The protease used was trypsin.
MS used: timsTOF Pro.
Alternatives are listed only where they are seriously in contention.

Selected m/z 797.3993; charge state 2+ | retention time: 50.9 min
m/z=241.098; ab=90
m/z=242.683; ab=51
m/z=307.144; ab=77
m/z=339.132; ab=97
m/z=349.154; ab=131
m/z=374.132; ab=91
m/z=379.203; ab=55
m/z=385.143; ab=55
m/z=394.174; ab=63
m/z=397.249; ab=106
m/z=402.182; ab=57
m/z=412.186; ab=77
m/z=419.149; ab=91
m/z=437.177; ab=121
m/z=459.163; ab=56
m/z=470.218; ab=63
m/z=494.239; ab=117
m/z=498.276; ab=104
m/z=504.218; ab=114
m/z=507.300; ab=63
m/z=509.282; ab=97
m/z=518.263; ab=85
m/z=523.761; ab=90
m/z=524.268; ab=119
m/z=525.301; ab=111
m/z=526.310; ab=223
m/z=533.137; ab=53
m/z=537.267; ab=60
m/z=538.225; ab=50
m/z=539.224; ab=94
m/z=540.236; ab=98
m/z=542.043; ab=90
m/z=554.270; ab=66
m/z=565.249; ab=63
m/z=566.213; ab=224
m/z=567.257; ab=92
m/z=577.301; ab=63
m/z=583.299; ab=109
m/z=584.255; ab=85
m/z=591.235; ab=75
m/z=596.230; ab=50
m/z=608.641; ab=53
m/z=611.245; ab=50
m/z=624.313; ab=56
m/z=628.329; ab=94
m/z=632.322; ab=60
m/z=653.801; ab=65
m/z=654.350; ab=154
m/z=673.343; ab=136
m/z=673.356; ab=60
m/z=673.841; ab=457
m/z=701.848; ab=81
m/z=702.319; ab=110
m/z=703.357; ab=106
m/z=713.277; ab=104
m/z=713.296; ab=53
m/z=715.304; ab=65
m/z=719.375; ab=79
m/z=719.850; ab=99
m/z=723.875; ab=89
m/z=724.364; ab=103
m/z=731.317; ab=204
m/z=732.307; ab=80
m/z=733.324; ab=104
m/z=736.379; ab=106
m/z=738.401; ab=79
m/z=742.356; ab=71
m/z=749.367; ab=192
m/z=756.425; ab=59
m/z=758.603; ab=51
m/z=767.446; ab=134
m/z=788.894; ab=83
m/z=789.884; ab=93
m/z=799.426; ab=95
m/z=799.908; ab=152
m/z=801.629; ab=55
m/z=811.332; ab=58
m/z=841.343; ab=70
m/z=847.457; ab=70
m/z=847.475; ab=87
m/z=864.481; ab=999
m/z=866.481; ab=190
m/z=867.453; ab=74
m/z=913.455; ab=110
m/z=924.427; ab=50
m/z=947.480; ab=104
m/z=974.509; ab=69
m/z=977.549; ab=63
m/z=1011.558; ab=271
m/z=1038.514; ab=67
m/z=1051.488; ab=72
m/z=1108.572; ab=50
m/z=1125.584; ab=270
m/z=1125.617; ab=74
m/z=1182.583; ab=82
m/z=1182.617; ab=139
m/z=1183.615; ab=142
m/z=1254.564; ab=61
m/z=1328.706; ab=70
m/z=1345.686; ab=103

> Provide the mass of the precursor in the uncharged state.
First m/z − 1.00728, then × 2: 1592.784 Da.

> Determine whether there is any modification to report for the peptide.
No reportable modification.

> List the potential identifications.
{"FTYGNFPLEQHLK": 0.99}

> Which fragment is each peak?
ion	m/z
b3-18	394.174
y3	397.249
b3	412.186
y4-18	507.300
b5-18	565.249
y10-17^2	583.299
y5	654.350
y11^2	673.343
b6-17	713.296
y12^2	723.875
b12^2	724.364
y6	767.446
precursor-17^2	788.894
y7-17	847.475
y7	864.481
y8	1011.558
b9-18	1051.488
y9-17	1108.572
y9	1125.617
y10	1182.617
y10 iso1	1183.615
y11	1345.686